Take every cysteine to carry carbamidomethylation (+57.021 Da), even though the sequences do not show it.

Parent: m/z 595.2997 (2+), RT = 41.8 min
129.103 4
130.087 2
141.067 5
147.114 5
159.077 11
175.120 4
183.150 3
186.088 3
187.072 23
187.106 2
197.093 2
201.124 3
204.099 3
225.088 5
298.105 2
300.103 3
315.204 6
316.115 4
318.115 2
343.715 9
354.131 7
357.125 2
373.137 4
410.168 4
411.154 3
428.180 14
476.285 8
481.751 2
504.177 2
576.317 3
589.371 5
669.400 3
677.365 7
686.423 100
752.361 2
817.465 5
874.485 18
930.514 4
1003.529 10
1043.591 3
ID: GEEGMPLSTIR (confidence 99%)
Molecular formula: C49H84N14O18S
Error: +3.3 ppm
Share of listed intensity explained: 70%
Cleavages seen: 7 of 10
Protein: Cyclin-dependent kinase 6 (CDK6, Q00534)
Observed mass: 1188.585 Da
Interpreted peaks: 686.42 -> y6 | 187.07 -> b2 | 874.49 -> y8 | 159.08 -> a2 | 1003.53 -> y9 | 343.72 -> y6^2 | 476.29 -> y4 | 817.47 -> y7 | 589.37 -> y5 | 175.12 -> y1 | 316.12 -> b3 | 373.14 -> b4 | 669.40 -> y6-NH3 | 201.12 -> int(LS) | 300.10 -> int(EGM-H2O) | 318.12 -> int(EGM) | 504.18 -> b5 | 298.11 -> b3-H2O

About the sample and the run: Species of origin: Homo sapiens. Fragmentation = HCD.